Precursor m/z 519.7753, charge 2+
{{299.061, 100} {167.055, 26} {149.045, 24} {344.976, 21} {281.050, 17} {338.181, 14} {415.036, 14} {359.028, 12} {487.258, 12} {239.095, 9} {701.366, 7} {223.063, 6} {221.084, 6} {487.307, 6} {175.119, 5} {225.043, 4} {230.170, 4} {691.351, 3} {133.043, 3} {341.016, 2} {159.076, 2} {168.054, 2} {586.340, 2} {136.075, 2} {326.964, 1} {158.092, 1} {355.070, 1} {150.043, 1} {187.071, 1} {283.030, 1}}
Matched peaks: 136.075 [Imm-Y] | 158.092 [y1-NH3] | 175.119 [y1] | 230.170 [cleaved tag] | 338.181 [y2] | 586.340 [b4] | 701.366 [b5]
Possible identities:
* (tmt)-LDAGDYR (confidence 90%)
Chemical formula: C42[13C]4H72N11[15N]O15
Error: +1.5 ppm
Measured neutral mass: 1037.536 Da
Order taken from the database: L1-G4

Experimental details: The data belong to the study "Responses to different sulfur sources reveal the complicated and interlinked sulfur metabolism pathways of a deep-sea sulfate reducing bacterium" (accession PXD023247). In terms of species, the sample is from Oceanidesulfovibrio marinus. Recorded for this sample: run type: fraction series; strain: CS1; material: cells. The protease here was trypsin. Spectra were recorded on Q Exactive Plus using HCD fragmentation.